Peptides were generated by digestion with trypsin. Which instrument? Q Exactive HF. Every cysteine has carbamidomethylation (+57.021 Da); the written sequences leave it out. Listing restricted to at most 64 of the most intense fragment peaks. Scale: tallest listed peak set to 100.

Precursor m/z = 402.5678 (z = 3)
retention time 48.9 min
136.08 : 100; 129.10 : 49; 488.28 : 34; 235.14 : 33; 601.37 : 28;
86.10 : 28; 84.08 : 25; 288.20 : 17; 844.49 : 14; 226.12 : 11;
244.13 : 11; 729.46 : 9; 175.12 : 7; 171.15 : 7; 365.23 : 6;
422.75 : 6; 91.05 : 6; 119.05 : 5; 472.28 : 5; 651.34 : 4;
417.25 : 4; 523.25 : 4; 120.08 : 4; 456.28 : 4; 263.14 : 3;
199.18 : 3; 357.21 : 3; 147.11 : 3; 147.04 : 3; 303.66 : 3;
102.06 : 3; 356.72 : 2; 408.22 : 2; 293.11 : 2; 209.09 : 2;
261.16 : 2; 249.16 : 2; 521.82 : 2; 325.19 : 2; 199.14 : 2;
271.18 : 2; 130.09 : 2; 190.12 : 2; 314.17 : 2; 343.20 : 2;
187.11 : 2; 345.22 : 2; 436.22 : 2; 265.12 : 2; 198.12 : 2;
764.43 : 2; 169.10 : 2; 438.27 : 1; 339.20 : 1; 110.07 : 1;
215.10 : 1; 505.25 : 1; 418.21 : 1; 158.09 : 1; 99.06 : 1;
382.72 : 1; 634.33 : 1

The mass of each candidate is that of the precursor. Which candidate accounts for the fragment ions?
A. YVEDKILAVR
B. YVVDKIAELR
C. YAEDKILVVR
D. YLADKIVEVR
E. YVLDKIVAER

Option B, YVVDKIAELR. Matched b and y ions: 5 for A, 12 for B, 2 for C, 2 for D and 4 for E.

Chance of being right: 0.99
Annotated peaks: [(136.08, "Imm-Y"), (488.28, "y4"), (235.14, "a2"), (601.37, "y5"), (86.10, "Imm-L/I"), (84.08, "Imm-K-NH3"), (288.20, "y2"), (844.49, "y7"), (244.13, "DK internal"), (729.46, "y6"), (175.12, "y1"), (171.15, "VV-CO internal"), (365.23, "y6++"), (422.75, "y7++"), (472.28, "y8++"), (417.25, "y3"), (456.28, "VDKI internal"), (263.14, "b2"), (357.21, "DKI internal"), (102.06, "Imm-E"), (356.72, "y6-NH3++"), (521.82, "y9++"), (199.14, "VV internal"), (271.18, "y2-NH3"), (314.17, "VVD internal"), (343.20, "VDK internal"), (187.11, "VD-CO internal"), (215.10, "VD internal"), (158.09, "y1-NH3")]
Probable co-eluting peptide: GSKYEYLIKDFNK [z=4] - y1 147.11, y2 261.16, y3 408.22, b4 436.22, y4 523.25, y5 651.34, y6 764.43